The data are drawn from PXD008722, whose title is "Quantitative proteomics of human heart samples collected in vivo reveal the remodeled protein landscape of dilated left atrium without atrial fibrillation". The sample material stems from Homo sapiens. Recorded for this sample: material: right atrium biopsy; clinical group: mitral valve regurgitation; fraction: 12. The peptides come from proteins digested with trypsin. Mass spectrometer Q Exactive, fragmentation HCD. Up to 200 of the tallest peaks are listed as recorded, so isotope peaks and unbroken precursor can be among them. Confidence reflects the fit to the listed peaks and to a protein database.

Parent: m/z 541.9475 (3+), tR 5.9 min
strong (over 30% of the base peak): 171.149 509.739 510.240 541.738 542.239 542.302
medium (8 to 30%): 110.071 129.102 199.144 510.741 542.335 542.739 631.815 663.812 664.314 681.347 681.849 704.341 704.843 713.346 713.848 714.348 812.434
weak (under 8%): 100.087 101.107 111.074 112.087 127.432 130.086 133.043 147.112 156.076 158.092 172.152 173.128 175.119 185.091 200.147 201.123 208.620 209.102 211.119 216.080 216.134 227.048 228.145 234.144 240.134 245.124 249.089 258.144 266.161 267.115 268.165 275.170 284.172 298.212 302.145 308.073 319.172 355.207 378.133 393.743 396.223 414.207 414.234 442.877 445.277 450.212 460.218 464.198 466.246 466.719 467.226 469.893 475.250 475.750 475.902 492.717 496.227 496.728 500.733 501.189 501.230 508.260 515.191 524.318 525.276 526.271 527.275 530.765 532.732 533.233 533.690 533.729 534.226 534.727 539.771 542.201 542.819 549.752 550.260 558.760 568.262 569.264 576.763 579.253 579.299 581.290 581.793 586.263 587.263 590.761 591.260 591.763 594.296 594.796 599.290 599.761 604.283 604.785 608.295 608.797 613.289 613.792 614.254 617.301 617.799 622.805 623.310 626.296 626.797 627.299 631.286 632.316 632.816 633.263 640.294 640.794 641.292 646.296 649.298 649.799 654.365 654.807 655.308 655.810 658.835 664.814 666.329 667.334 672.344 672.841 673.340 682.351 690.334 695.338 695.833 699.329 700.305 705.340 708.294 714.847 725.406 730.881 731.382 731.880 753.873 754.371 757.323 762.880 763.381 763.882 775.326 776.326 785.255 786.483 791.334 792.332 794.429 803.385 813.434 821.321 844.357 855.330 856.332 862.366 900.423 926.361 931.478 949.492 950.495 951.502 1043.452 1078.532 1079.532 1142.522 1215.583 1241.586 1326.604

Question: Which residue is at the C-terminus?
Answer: That is lysine (K).

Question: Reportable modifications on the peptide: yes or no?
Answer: Yep: oxidation on M5.

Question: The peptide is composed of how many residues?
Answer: Its length is 15 residues.

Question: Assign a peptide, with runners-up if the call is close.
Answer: VVVTM[Oxidation]EHSAKGNAHK (almost certain, 99%)

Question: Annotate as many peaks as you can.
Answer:
mz,ion
171.149,a2+
199.144,b2+
713.346,y13++
713.848,y13++ 13C
681.347,y13-CH4SO++
681.849,y13-CH4SO++ 13C
663.812,y12++
664.314,y12++ 13C
631.815,y12-CH4SO++
812.434,y8+
714.348,y13++ 13C2
129.102,y1-H2O+
110.071,immonium H
704.843,y13-H2O++ 13C
704.341,y13-H2O++
632.316,y12-CH4SO++ 13C
763.381,y14++ 13C
147.112,y1+
682.351,y13-CH4SO++ 13C2
664.814,y12++ 13C2
654.807,y12-H2O++
284.172,y2+
172.152,a2+ 13C
526.271,y5+
450.212,b8++
949.492,y9+
613.289,y11++
581.290,y11-CH4SO++
762.880,y14++
613.792,y11++ 13C
130.086,y1-NH3+
725.406,y7+
730.881,y14-CH4SO++
1078.532,y10+
731.382,y14-CH4SO++ 13C
266.161,y2-H2O+
950.495,y9+ 13C
655.308,y12-H2O++ 13C
581.793,y11-CH4SO++ 13C
813.434,y8+ 13C
705.340,y13-H2O++ 13C2
475.250,y9++
654.365,y6+
632.816,y12-CH4SO++ 13C2
200.147,b2+ 13C
1079.532,y10+ 13C
763.882,y14++ 13C2
466.246,y9-H2O++
931.478,y9-H2O+
475.750,y9++ 13C
530.765,y10-H2O++
201.123,int. VT
794.429,y8-H2O+
355.207,y3+
249.089,int. TM[Oxidation]
539.771,y10++
173.128,int. VT-CO
655.810,y12-H2O++ 13C2
731.880,y14-CH4SO++ 13C2
604.283,y11-H2O++
209.102,int. AH
319.172,y6-NH3++
753.873,y14-H2O++
714.847,y13++ 13C3
754.371,y14-H2O++ 13C
527.275,y5+ 13C
442.877,y12+++
111.074,immonium H 13C
951.502,y9+ 13C2
101.107,immonium K
475.902,y13+++
378.133,int. TM[Oxidation]E
515.191,int. TM[Oxidation]EH
298.212,b3+
604.785,y11-H2O++ 13C